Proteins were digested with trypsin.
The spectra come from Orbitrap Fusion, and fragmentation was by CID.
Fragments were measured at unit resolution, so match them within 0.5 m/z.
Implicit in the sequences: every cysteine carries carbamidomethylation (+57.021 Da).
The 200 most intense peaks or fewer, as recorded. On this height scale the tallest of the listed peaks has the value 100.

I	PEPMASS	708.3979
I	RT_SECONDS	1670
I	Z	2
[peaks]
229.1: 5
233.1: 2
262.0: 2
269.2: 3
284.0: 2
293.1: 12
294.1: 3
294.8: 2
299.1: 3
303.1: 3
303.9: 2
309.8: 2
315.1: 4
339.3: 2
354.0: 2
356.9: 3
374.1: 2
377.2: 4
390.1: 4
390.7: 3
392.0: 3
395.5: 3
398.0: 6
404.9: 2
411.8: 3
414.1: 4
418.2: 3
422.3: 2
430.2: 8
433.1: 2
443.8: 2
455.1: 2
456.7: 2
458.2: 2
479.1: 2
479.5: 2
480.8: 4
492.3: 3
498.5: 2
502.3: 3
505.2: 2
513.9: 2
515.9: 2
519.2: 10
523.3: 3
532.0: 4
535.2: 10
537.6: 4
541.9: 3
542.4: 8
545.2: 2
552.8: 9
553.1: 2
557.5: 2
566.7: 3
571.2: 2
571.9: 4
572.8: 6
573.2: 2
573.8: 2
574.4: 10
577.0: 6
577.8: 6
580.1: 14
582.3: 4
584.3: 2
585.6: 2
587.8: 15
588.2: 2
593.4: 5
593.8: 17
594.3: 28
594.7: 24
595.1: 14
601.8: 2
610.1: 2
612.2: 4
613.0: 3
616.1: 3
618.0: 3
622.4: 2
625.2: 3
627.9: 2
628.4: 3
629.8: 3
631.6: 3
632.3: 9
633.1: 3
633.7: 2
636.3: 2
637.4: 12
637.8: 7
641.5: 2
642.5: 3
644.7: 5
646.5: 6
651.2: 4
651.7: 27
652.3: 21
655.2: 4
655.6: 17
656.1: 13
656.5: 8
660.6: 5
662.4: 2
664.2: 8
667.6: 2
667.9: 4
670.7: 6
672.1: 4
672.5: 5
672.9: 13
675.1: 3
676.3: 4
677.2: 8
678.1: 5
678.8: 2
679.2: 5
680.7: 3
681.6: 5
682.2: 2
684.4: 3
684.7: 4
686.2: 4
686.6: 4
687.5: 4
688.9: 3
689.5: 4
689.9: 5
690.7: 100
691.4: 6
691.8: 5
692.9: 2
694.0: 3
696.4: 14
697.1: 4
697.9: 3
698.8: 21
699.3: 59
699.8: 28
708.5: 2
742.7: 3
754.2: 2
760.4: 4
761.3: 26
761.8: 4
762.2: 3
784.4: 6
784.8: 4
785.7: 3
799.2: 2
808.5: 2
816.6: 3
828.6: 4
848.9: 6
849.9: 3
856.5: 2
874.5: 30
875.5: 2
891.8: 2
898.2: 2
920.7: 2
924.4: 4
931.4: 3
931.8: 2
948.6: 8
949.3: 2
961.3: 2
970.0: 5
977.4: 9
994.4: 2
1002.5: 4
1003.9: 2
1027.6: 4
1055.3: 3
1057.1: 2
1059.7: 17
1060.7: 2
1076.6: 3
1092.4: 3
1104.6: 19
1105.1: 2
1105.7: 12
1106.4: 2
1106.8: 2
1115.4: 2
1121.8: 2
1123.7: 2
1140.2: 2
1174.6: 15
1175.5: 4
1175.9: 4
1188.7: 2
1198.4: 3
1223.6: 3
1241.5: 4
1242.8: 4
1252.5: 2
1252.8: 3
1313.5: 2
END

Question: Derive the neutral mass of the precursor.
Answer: 1414.781 Da = 2 × (m/z − 1.00728).

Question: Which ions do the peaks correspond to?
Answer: 519.2 y4+ | 632.3 y5+ | 761.3 y6+ | 874.5 y7+ | 1059.7 y9+ | 1174.6 y10+ | 587.8 y10++ | 651.7 y11++ | 542.4 b5+ | 655.6 b6+ | 784.4 b7+ | 637.4 b6-H2O+ | 699.3 p-H2O++ | 633.1 y5+ iso1 | 875.5 y7+ iso1 | 1060.7 y9+ iso1 | 1175.5 y10+ iso1

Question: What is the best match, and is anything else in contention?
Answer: IKDGKLELEQSR
How sure: very high, 99%

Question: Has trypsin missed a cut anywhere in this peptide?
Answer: 2, on the C-terminal side of K2 and K5.

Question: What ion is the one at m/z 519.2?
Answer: The peak at m/z 519.2 comes from y4+, that is, the last 4 residues (EQSR), charge 1+.

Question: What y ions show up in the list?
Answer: y4, y5, y6, y7, y9, y10 and y11.

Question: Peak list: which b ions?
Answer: b5, b6 and b7.